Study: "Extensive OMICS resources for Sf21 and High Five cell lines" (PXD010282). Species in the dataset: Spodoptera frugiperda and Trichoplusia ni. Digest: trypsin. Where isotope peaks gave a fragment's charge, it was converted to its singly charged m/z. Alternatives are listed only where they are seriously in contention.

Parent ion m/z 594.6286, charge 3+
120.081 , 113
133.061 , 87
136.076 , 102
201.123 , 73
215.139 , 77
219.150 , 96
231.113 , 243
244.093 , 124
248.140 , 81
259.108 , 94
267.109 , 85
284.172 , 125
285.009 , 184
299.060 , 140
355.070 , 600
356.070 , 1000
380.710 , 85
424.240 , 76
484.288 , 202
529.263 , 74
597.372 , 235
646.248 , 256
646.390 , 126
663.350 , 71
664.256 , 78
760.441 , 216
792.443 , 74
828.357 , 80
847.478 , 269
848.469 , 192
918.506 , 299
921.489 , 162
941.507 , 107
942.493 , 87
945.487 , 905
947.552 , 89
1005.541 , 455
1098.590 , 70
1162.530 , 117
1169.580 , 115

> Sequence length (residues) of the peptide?
16 residues in total.

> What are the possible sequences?
QFDGTDLSASYLSLHK
Confidence in the match: 90%
Other contenders: QFDGTDLSASYISLHK (confidence 10%)

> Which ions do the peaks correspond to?
y2 284.172 | y4 484.288 | y5 597.372 | y6 760.441 | y7 847.478 | y7++ 424.240 | y8 918.506 | y9 1005.541 | b6 664.256 | b2-NH3 259.108 | b6-H2O 646.248 | a2 248.140 | imm. F 120.081 | imm. Y 136.076

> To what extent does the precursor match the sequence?
Theory gives m/z 594.6283; the error is then +0.4 ppm.

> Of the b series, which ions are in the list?
b6.

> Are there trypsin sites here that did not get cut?
There are none.

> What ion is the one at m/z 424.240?
m/z 424.240, ion y7++, the last 7 residues (SYLSLHK), charge 2+.